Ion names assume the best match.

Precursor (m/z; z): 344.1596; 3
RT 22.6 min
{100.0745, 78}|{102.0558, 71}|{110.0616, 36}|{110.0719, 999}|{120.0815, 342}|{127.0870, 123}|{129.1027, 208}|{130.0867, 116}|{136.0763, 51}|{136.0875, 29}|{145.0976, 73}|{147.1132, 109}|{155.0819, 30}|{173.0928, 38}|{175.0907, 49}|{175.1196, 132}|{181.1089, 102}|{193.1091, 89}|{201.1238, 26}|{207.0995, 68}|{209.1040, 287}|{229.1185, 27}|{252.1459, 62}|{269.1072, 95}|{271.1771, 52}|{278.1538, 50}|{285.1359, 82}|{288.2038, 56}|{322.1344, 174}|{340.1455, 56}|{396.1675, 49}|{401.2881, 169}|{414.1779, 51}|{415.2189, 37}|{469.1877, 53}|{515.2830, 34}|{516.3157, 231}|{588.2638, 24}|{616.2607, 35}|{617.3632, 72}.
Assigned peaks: y1+ (147.1132), y2+ (278.1538), b2+ (209.1040), b3+ (340.1455), b4+ (469.1877), b5+ (616.2607), y1-H2O+ (129.1027), y1-NH3+ (130.0867), b3-H2O+ (322.1344), a2+ (181.1089), a5+ (588.2638), int. HM (269.1072), int. FH (285.1359), int. EFH-H2O (396.1675), int. EFH (414.1779), E immonium (102.0558), H immonium (110.0719), F immonium (120.0815)
Peptide matches:
* HAMEFHMK	near certain, 99%
Bonds covered: 6 of 7; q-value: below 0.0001; Source protein: Aldehyde oxidase/xanthine dehydrogenase a/b hammerhead domain-containing protein (HMPREF9195_01260, A0AA87TGM8)

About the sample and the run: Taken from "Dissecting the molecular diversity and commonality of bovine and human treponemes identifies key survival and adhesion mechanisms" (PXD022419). The peptides result from digestion with trypsin. The peptides were measured on Q Exactive.